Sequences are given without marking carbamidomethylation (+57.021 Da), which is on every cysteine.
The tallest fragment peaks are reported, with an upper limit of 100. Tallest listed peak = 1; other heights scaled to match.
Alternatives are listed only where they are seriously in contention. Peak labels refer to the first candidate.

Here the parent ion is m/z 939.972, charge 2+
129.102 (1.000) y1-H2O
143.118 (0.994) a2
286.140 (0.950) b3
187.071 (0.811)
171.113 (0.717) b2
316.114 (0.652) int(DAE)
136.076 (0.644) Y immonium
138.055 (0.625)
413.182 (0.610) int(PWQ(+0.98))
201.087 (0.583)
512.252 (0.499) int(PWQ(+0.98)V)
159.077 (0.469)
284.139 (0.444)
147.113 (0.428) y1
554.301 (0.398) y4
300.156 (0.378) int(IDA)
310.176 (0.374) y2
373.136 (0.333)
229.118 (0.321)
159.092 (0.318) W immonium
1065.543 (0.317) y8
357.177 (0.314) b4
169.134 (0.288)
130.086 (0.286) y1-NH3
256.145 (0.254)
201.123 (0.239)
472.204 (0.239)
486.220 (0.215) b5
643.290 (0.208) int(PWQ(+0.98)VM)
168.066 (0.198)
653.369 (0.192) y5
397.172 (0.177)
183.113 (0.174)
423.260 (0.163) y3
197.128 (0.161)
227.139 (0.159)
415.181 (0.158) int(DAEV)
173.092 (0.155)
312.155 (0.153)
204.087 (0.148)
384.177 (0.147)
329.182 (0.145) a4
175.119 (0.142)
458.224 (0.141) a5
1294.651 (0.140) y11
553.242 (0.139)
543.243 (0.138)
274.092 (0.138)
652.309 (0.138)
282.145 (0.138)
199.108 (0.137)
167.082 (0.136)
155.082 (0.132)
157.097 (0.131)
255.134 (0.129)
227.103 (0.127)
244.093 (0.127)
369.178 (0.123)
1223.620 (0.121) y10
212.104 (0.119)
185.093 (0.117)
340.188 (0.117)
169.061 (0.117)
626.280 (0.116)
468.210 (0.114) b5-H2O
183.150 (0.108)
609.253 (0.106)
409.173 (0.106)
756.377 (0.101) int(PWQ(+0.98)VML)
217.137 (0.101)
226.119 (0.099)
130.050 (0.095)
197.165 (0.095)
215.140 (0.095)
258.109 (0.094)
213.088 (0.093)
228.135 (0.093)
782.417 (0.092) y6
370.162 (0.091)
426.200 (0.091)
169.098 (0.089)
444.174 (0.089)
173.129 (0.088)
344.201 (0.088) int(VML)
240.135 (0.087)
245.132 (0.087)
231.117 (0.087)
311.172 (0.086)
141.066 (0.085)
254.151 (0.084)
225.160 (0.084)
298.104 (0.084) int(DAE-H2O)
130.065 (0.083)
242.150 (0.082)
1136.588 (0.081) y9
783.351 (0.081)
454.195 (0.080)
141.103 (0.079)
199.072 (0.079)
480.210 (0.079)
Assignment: GIDAEVASAPWQ(+0.98)VMLYK (confidence 98%)
Calculated monoisotopic mass: 1877.9233 Da
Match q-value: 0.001
Neutral mass: 1877.929 Da
Order not fixed by the main ion series: G1-I2, P10-W11

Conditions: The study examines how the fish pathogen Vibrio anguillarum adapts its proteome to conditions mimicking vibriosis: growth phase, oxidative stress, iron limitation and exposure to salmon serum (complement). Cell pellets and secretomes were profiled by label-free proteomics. Cultures in LB with 2% salt (LBs20) at 25°C harvested at several OD600 values or grown in M9va with salmon serum; pellet and secretome separated, bead homogenization, TCA precipitation, trypsin digestion, nanoLC-MS/MS on Ultimate 3000 with Q Exactive. Conditions of this sample: organism: Vibrio anguillarum. The protein sample was treated with trypsin for digestion. MS2 spectra: HCD, acquired on Q Exactive.